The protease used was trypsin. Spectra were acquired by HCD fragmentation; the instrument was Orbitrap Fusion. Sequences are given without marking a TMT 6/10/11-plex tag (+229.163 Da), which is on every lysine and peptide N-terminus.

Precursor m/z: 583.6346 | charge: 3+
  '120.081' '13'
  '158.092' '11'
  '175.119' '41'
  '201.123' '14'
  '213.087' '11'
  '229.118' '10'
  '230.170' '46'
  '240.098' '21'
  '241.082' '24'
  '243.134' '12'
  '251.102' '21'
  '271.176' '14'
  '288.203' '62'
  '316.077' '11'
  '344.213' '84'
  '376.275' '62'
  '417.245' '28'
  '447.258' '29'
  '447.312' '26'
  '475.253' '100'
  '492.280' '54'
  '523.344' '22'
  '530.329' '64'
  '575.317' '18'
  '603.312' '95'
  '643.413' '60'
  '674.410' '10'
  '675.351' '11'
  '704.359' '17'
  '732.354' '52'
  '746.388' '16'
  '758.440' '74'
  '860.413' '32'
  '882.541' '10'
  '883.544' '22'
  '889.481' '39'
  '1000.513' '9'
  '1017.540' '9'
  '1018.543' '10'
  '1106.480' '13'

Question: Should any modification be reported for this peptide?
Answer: No, there is none to report.

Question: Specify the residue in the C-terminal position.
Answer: It is arginine (R).

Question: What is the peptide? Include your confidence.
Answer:
* NMQEQMDILELR, probability 0.99

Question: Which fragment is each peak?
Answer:
* 158.092 = y1-NH3
* 175.119 = y1
* 201.123 = int DI-CO
* 229.118 = int DI
* 230.170 = cleaved tag
* 243.134 = int LE
* 271.176 = y2-NH3
* 288.203 = y2
* 344.213 = b1
* 417.245 = y3
* 447.258 = a2
* 475.253 = b2
* 530.329 = y4
* 575.317 = a3
* 603.312 = b3
* 643.413 = y5
* 704.359 = a4
* 732.354 = b4
* 758.440 = y6
* 860.413 = b5
* 889.481 = y7
* 1000.513 = y8-NH3
* 1017.540 = y8
* 1018.543 = y8 13C
* 1106.480 = b7

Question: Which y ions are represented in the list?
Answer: y1, y2, y3, y4, y5, y6, y7 and y8.

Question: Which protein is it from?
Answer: Plexin A, isoform A (PlexA, Q9V491), residues 1315 to 1326 (not unique: other genes encoding it, 1).

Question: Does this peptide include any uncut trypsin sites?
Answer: Missed sites: 0.

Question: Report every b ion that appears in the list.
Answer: b1, b2, b3, b4, b5 and b7.